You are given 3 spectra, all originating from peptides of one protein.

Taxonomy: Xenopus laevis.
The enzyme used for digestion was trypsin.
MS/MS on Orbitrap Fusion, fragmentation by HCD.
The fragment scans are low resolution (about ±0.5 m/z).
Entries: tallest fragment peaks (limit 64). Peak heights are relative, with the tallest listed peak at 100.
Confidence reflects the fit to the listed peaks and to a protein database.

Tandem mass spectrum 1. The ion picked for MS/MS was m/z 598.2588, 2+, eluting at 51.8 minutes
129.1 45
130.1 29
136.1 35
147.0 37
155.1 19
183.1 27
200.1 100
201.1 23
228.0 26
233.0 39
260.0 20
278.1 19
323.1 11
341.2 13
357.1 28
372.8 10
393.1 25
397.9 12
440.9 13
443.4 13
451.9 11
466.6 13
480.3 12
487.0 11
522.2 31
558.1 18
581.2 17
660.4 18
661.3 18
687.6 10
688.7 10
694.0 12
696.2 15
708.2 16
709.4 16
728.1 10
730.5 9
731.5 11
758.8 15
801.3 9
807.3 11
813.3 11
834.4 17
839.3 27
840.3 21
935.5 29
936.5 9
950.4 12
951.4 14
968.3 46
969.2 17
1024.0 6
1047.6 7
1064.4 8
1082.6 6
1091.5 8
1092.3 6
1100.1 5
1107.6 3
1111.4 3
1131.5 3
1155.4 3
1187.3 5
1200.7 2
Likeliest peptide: NIEMWEDMK - 99%
What each peak is:
147.0 → y1
278.1 → y2
393.1 → y3
522.2 → y4
708.2 → y5
839.3 → y6
968.3 → y7
228.0 → b2
357.1 → b3
129.1 → y1-H2O
260.0 → y2-H2O
1064.4 → y8-NH3
200.1 → a2
969.2 → y7 M+1

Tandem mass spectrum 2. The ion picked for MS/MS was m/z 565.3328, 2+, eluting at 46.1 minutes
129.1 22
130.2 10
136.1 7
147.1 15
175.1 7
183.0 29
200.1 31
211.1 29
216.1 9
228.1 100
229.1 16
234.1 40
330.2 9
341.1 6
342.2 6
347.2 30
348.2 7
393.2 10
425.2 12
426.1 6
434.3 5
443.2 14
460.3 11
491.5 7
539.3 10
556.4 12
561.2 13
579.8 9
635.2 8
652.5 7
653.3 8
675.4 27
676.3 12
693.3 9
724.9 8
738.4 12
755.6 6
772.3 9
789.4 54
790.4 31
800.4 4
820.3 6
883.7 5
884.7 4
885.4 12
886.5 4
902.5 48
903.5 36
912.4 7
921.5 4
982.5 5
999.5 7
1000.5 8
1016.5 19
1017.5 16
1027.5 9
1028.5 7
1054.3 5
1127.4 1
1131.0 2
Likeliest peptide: LNLNNTLLSK - 99%
What each peak is:
147.1 → y1
234.1 → y2
347.2 → y3
460.3 → y4
561.2 → y5
675.4 → y6
789.4 → y7
902.5 → y8
1016.5 → y9
228.1 → b2
341.1 → b3
129.1 → y1-H2O
216.1 → y2-H2O
330.2 → y3-NH3
443.2 → y4-NH3
772.3 → y7-NH3
885.4 → y8-NH3
999.5 → y9-NH3
211.1 → b2-NH3
653.3 → b6-NH3
200.1 → a2
556.4 → parent-H2O++
676.3 → y6 M+1
790.4 → y7 M+1
886.5 → y8-NH3 M+1

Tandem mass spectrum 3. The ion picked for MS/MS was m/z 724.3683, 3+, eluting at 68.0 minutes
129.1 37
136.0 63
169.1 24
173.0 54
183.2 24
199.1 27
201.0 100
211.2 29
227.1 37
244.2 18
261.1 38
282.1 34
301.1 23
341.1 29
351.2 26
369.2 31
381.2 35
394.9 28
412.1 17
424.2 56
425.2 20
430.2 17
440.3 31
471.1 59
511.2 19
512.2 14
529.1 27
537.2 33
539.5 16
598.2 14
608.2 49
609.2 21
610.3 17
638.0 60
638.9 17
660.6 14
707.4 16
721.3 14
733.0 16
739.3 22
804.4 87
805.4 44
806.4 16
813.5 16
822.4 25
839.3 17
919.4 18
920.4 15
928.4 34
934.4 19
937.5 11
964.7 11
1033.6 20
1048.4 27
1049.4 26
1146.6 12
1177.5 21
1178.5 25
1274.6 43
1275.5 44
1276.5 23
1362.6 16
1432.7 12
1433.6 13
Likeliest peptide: AEVSAAPLASPEEDPVALYNK - 99%
What each peak is:
261.1 → y2
424.2 → y3
537.2 → y4
608.2 → y5
707.4 → y6
804.4 → y7
919.4 → y8
1048.4 → y9
1177.5 → y10
1274.6 → y11
638.0 → y11++
1432.7 → y13
822.4 → y15++
201.0 → b2
529.1 → b6
739.3 → b8
733.0 → b15++
129.1 → y1-H2O
244.2 → y2-NH3
282.1 → b3-H2O
369.2 → b4-H2O
511.2 → b6-H2O
721.3 → b8-H2O
440.3 → b10-H2O++
173.0 → a2
430.2 → a5
136.0 → imm Y
425.2 → y3 M+1
609.2 → y5 M+1
805.4 → y7 M+1

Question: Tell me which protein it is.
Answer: Bifunctional glutamate/proline--tRNA ligase (eprs1.L, A0A8J1KP01).